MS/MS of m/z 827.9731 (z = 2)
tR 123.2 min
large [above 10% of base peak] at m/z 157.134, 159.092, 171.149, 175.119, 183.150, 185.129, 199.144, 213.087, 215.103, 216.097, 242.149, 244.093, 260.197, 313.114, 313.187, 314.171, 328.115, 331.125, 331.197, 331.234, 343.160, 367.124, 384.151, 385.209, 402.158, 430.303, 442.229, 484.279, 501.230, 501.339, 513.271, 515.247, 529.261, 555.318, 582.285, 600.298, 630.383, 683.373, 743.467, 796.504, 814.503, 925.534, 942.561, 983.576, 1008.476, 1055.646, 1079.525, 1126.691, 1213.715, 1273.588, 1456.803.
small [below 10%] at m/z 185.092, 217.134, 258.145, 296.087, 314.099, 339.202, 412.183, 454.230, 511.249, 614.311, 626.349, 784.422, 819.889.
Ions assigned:
171.149 → a2
199.144 → b2
942.561 → y9
1055.646 → y10
814.503 → y8
244.093 → int(DQ)
1213.715 → y12
331.234 → y3
1126.691 → y11
314.171 → b3
630.383 → y6
743.467 → y7
1456.803 → y14
313.114 → int(DQS-H2O)
260.197 → y2
501.339 → y5
216.097 → int(QS)
925.534 → y9-NH3
430.303 → y4
157.134 → int(AL-CO)
242.149 → int(LQ)
313.187 → int(ALQ)
331.125 → int(DQS)
442.229 → b4
343.160 → int(VDQ)
185.129 → int(AL)
600.298 → b6
582.285 → b6-H2O
529.261 → b5
215.103 → int(VD)
385.209 → int(AIEA)
511.249 → b5-H2O
Potential peptides:
  VVDQSALQAIEAVALK - secure
Modifications: none
Elemental formula: C73H127N19O24
Monoisotopic mass: 1653.9301 Da
Precursor error: +0.9 ppm
Matched intensity: 71%
Bond coverage: 13 of 15
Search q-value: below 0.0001
Protein: Sulfate transporter family protein (SPO3058, Q5LNZ4)
Location: 476-491
Measured neutral mass: 1653.932 Da

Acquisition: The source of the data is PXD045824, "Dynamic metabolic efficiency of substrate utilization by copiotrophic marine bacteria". The study covers Alteromonas macleodii and Ruegeria pomeroyi DSS-3. Sample conditions: strain: DSS-3; material: cells; medium: acetate. The digesting enzyme was trypsin. Mass spectrometer used: Orbitrap Fusion.